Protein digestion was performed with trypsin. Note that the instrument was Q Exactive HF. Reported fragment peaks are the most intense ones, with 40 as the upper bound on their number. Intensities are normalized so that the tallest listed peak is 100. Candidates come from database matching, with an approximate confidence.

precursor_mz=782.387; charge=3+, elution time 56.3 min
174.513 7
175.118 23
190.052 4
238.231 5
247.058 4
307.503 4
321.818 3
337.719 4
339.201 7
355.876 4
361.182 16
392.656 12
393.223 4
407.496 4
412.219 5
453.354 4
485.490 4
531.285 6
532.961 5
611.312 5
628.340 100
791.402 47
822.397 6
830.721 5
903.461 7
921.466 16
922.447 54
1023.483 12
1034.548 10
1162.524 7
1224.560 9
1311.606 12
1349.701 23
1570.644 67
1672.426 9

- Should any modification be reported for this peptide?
  No modifications to list.

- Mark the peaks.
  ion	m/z
y1+ +R	175.118
y3+ +AD	361.182
y5+ +GI	531.285
y6+ +P	628.340
y7+ +Y	791.402
y8+ +M	922.447
y9+ +T	1023.483
y12+ +GGS	1224.560
y13+ +S	1311.606
b7+	822.397
b8+ +V	921.466
b9+ +L	1034.548
y6-NH3+	611.312
b3-H2O+	339.201
b8-H2O+	903.461

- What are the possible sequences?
  1. KDLYSNTVLSGGSTMYPGIADR, 0.99